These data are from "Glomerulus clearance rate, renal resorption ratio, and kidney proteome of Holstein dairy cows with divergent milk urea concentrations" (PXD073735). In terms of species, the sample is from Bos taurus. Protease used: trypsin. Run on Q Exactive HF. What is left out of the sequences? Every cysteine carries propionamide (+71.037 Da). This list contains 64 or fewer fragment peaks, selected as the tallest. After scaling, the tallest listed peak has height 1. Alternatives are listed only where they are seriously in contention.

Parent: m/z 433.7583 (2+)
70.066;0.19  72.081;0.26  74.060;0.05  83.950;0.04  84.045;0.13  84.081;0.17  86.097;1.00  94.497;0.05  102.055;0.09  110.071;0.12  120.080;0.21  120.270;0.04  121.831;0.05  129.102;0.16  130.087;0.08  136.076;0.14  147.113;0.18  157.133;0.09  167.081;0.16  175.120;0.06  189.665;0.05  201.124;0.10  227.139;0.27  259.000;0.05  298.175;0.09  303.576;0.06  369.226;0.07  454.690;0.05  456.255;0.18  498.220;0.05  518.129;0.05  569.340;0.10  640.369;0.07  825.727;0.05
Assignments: {"175.120": "y1", "369.226": "y3", "456.255": "y4", "569.340": "y5", "640.369": "y6", "227.139": "b2", "298.175": "b3", "201.124": "internal LS", "70.066": "Imm-P", "86.097": "Imm-L/I"}
Matches:
1) [Acetyl]-ALALSPPR (confident)
Formula: C39H67N11O11
Calculated monoisotopic mass: 865.5022 Da
Mass error: -0.1 ppm
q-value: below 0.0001
Taxon: Bos taurus
Observed mass: 865.502 Da
Order not shown by the fragments: A1-L2